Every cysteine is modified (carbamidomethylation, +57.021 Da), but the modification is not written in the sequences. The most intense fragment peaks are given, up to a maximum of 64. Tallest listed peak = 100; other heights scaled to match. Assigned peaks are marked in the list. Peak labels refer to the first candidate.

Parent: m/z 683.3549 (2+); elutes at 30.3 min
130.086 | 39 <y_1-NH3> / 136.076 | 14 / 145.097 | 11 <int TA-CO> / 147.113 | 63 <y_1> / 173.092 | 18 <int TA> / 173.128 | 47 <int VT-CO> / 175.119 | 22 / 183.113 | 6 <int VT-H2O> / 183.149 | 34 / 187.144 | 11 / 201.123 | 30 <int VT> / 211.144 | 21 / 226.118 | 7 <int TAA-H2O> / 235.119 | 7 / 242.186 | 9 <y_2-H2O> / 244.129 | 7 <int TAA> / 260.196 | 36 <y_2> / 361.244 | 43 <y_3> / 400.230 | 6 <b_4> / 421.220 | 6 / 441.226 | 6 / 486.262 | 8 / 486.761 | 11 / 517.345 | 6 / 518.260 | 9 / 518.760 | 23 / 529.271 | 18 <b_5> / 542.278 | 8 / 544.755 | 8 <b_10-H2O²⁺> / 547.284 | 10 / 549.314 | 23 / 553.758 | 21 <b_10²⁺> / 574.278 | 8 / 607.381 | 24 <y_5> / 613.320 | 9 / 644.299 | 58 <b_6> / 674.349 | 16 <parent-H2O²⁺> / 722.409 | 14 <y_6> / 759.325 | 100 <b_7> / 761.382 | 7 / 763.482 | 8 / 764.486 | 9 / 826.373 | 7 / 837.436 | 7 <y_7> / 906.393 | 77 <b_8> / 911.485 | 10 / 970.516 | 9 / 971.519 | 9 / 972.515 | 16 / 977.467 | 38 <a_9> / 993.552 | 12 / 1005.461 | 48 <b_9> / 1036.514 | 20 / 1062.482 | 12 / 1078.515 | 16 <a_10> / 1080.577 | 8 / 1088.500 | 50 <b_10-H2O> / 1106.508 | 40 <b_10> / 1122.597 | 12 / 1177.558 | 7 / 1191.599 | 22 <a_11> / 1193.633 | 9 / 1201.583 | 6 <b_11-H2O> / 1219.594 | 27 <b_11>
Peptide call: RTAAEN(deam)DFVTLK 0.99
Mods: deamidation on N6
Chemical formula: C59H96N16O21
Calculated monoisotopic mass: 1364.6936 Da
Bonds covered: 8 of 11
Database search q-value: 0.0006
Protein's organism: Homo sapiens
Order taken from the database: R1-A4

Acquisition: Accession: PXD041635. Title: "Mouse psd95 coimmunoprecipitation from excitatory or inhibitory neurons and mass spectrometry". Sample: Mus musculus. Conditions of this sample: genotype: PSD95-GFP knock-in, Cre in CaMKII excitatory neurons; neuron type: excitatory; extract: GFP nanobody pull-down of PSD95 complexes. Protease for the digest: trypsin. Setup: LTQ, HCD.